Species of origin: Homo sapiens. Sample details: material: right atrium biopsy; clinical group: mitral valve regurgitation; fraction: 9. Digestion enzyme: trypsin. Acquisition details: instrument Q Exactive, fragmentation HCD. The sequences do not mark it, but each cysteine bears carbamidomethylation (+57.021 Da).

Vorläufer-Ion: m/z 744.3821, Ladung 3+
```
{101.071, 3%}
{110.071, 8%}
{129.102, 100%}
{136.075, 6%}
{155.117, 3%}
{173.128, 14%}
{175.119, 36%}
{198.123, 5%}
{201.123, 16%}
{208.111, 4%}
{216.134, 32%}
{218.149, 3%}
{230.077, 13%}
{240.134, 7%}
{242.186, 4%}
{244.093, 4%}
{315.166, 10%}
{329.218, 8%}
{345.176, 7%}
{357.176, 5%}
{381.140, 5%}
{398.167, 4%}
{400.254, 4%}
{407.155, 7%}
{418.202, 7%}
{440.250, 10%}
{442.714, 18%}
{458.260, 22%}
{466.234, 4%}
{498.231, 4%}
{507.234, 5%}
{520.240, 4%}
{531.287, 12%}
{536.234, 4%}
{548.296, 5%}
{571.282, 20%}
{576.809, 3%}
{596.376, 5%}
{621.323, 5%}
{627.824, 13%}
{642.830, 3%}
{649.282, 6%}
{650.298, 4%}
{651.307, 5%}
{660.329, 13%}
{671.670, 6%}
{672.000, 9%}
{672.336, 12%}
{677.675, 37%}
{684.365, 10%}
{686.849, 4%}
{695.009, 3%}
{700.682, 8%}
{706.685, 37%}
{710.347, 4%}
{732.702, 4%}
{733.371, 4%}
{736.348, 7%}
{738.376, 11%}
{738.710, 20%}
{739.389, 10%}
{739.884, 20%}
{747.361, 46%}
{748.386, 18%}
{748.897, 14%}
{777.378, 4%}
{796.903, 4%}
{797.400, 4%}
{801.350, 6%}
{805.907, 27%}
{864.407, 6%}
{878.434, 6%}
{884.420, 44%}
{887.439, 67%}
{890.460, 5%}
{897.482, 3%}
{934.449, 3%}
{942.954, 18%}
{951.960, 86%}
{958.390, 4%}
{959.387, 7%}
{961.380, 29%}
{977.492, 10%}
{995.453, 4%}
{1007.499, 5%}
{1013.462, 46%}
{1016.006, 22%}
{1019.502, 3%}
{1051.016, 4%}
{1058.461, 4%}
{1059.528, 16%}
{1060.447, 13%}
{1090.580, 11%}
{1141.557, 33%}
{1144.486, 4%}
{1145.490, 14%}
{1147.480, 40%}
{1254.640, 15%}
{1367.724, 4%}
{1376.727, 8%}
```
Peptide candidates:
1. LSKEYDQLLKEHSELQDR | high, 99%
Modified residues: none; Monoisotopic mass: 2230.1230 Da; Precursor mass error: +0.7 ppm; Intensity explained: 69%; Cleavages seen: 16 of 17; Protein match: B-cell receptor-associated protein 29 (BCAP29, Q9UHQ4); Stretches of unproven order: Q16-D17
Annotated peaks: 175.119 y1 +R | 418.202 y3 +QD | 531.287 y4 +L | 660.329 y5 +E | 747.361 y6 +S | 884.420 y7 +H | 442.714 y7^2 | 1013.462 y8 +E | 507.234 y8^2 | 1141.557 y9 +K | 571.282 y9^2 | 1254.640 y10 +L | 627.824 y10^2 | 1367.724 y11 +L | 684.365 y11^2 | 805.907 y13^2 +DQ | 887.439 y14^2 +Y | 951.960 y15^2 +E | 1016.006 y16^2 +K | 677.675 y16^3 | 1059.528 y17^2 +S | 706.685 y17^3 | 201.123 b2 +LS | 329.218 b3 +K | 458.260 b4 +E | 621.323 b5 +Y | 736.348 b6 +D | 864.407 b7 +Q | 977.492 b8 +L | 1090.580 b9 +L | 995.453 y8-18 | 498.231 y8-18^2 | 739.389 y12-18^2 | 739.884 y12-17^2 | 796.903 y13-18^2 | 797.400 y13-17^2 | 878.434 y14-18^2 | 942.954 y15-18^2 | 1007.499 y16-17^2 | 1051.016 y17-17^2 | 440.250 b4-18 | 173.128 a2 | 738.376 p-18^3 | 738.710 p-17^3 | 198.123 int(SK-18) | 216.134 int(SK) | 242.186 int(LK) | 244.093 int(DQ) | 345.176 int(SKE) | 357.176 int(DQL) | 407.155 int(YDQ) | 520.240 int(YDQL) | 536.234 int(KEYD) | 101.071 immonium Q | 110.071 immonium H | 136.075 immonium Y